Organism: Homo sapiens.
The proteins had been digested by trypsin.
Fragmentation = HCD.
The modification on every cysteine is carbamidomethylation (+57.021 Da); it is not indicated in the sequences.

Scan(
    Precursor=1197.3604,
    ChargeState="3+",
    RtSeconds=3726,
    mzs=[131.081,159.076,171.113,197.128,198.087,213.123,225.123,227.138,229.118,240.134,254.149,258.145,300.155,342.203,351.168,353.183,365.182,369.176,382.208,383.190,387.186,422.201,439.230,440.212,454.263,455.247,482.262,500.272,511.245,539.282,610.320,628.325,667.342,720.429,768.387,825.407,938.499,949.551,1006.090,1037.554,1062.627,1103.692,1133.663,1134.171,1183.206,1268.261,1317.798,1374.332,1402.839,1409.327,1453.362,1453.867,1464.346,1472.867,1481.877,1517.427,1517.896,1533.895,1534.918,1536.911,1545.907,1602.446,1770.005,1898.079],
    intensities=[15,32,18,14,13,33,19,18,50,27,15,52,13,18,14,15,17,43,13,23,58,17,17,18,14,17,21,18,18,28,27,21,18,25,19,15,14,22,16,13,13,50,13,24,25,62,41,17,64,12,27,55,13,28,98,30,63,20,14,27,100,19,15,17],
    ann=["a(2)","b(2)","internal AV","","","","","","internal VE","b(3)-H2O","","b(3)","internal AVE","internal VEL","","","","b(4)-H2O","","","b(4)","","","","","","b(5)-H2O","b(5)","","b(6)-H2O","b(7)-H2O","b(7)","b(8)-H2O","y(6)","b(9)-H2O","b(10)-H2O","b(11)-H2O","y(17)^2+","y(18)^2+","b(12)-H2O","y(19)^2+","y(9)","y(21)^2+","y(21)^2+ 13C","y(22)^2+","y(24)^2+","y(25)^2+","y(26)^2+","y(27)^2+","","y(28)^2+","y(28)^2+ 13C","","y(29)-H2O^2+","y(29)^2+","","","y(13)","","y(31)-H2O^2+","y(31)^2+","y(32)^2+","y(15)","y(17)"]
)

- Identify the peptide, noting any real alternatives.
  SAVELGAGTGLVGIVAALLGAHVTITDRKVALEFLK (0.99)

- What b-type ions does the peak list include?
  b2, b3, b4, b5 and b7.

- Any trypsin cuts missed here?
  Missed cleavages: 2; C-terminal to R28 and K29.

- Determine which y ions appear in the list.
  y6, y9, y13, y15, y17, y18, y19, y21, y22, y24, y25, y26, y27, y28, y29, y31 and y32.

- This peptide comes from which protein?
  Protein N-lysine methyltransferase METTL21A (METTL21A, Q8WXB1), residues 68 to 103.